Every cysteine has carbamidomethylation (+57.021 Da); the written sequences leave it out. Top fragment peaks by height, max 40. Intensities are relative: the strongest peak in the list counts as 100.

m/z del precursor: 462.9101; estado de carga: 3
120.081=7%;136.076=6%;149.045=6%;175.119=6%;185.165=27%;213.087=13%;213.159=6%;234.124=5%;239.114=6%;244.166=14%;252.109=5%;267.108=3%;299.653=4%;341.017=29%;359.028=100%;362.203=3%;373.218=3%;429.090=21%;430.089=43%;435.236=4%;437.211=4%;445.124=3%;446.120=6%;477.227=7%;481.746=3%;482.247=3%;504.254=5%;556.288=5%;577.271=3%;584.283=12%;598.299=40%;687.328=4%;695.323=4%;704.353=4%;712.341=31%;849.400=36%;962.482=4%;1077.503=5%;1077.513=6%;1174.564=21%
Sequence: VLPDIHNPYYR (confidence 99%)
Theoretical neutral mass: 1385.7092 Da | Share of listed intensity explained: 38% | Bond coverage: 7 of 10 | Residues the ladder does not order: V1-L2, P8-Y10
Marked peaks: y1 (175.12), y4 (598.30), y4++ (299.65), y5 (712.34), y6 (849.40), y7 (962.48), y7++ (481.75), y8 (1077.51), y9 (1174.56), b2 (213.16), a2 (185.17), int. PDIHN (577.27), imm. Y (136.08), y7++ isotope (482.25)

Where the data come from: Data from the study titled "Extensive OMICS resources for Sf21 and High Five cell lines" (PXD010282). The study's record names Spodoptera frugiperda and Trichoplusia ni. Recorded for this sample: strain: High Five; material: cells; extract: tryptic peptides, high pH reversed-phase prefractionated; method: MaxQuant Andromeda peak list, HCD FTMS. The protease here was trypsin. The peak lists were processed by MaxQuant, which moves fragments of known charge to their 1+ m/z.